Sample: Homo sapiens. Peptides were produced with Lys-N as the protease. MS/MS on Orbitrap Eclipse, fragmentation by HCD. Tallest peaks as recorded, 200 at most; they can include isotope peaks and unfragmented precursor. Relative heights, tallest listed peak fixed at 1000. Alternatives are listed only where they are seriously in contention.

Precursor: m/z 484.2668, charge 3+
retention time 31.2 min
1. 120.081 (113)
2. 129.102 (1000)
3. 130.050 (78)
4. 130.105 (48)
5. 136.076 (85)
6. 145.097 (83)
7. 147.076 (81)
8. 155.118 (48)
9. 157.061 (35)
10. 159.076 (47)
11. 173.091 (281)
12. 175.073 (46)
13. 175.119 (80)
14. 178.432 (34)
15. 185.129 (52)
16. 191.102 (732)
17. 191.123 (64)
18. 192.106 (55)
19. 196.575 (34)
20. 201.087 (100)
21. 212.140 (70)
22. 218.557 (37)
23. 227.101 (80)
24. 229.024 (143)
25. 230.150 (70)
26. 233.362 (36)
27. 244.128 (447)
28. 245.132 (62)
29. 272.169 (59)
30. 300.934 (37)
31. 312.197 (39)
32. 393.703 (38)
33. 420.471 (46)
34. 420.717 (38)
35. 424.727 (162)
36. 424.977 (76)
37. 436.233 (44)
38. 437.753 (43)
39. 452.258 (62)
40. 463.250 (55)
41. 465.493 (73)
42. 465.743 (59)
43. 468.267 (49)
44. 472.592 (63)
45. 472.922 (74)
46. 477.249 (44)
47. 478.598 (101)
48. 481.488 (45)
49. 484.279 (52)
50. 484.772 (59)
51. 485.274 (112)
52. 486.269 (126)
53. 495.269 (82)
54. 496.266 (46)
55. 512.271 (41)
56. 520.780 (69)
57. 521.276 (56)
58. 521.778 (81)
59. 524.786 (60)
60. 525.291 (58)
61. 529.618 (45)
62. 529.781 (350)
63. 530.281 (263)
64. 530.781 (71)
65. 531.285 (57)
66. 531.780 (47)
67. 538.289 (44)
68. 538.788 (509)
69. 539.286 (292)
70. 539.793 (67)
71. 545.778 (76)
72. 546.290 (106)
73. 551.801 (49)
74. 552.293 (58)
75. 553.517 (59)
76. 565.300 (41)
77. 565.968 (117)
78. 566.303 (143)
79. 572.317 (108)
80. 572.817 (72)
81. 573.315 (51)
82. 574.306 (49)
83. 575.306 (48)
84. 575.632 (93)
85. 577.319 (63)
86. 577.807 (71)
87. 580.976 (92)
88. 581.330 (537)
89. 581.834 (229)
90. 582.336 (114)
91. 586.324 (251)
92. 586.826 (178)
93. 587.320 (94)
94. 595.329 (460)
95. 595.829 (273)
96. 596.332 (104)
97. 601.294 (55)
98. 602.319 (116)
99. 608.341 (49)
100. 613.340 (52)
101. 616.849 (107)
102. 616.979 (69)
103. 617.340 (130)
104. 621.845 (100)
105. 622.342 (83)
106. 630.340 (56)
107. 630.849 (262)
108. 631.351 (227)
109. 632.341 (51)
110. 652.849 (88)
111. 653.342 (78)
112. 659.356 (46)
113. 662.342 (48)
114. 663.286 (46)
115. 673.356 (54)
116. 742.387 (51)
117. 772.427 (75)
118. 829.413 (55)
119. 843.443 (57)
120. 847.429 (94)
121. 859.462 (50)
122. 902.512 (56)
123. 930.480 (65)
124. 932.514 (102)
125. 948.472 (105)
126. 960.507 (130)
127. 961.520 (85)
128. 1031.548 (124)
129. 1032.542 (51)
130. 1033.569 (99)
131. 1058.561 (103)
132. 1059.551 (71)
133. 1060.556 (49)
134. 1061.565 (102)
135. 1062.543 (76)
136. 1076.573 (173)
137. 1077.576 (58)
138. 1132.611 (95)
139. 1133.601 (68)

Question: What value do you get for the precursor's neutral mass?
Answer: 1449.779 Da. Working: subtract the proton mass 1.00728 from the m/z, then multiply by 3.

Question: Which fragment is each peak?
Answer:
y2 +TA	191.102
y11	1033.569
b2 +KT	230.150
b9	902.512
b10++ +S	495.269
b11 +S	1076.573
b11++	538.788
b12++ +L	595.329
b13++ +A	630.849
y2-H2O	173.091
y3-H2O	244.128
y7-H2O	630.340
y12-H2O++	551.801
y12-NH3++	552.293
y13-H2O++	602.319
y14-H2O++	652.849
y14-NH3++	653.342
b2-H2O	212.140
b8-NH3++	393.703
b10-H2O++	486.269
b11-H2O	1058.561
b11-NH3	1059.551
b11-H2O++	529.781
b12-H2O++	586.324
b13-H2O++	621.845
prec-NH3+++	478.598
int(SS-CO)	147.076
int(SS-H2O)	157.061
int(SA)	159.076
int(SS)	175.073
int(LA)	185.129
y2 M+1	192.106
y3-H2O M+1	245.132
b11-H2O++ M+1	530.281
b11-H2O++ M+2	530.781
b11-H2O++ M+3	531.285
b11++ M+1	539.286
b11++ M+2	539.793
b12-H2O++ M+1	586.826
b12++ M+1	595.829
b12++ M+2	596.332
b13-H2O++ M+1	622.342
b13++ M+1	631.351
b11-NH3 M+1	1060.556
b11 M+1	1077.576

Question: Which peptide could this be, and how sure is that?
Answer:
#1 KTTSASRAVSSLATA, probability 99%

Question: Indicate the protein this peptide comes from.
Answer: Serine/threonine-protein kinase DCLK1 (DCLK1, O15075), residues 155 to 169.

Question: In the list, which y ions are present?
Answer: y2 and y11.

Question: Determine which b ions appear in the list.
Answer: b2, b9, b10, b11, b12 and b13.